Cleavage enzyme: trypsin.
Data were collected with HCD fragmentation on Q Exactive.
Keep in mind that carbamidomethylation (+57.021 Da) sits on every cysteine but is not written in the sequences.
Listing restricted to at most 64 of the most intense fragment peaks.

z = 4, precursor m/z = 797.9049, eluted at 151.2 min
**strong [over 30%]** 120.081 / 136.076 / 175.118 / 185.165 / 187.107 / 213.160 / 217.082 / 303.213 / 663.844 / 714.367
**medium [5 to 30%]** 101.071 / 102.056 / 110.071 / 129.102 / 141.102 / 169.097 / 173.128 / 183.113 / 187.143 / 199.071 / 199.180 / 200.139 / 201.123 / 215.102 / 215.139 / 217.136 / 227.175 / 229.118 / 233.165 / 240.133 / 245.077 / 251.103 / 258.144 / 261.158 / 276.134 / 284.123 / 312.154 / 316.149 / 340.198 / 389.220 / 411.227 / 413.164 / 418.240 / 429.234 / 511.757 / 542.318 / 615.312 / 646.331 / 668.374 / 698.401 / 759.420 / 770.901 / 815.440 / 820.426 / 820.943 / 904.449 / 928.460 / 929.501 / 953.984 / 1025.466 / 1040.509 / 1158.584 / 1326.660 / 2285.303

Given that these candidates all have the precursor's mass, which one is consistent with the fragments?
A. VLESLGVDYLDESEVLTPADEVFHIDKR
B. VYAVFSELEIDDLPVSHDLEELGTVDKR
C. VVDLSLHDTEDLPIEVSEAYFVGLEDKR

A, sequence VLESLGVDYLDESEVLTPADEVFHIDKR.

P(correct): 99%
Ions assigned: imm(E) 102.06 | imm(H) 110.07 | imm(F) 120.08 | imm(Y) 136.08 | internal PA-CO 141.10 | internal PA 169.10 | internal SL-CO 173.13 | y1 175.12 | internal SL-H2O 183.11 | a2 185.17 | internal VD-CO 187.11 | internal LT-CO 187.14 | internal ES-H2O 199.07 | internal SL 201.12 | b2 213.16 | internal VD 215.10 | internal LT 215.14 | internal ES 217.08 | internal LD 229.12 | internal SLG-H2O 240.13 | internal DE 245.08 | internal SLG 258.14 | internal PAD 284.12 | y2 303.21 | internal SEV 316.15 | b4-H2O 411.23 | internal PADE 413.16 | y3 418.24 | b4 429.23 | b5 542.32 | y10++ 615.31 | y11++ 663.84 | y5 668.37 | b7 698.40 | y12++ 714.37 | y13++ 770.90 | y6 815.44 | y9 1158.58 | y11 1326.66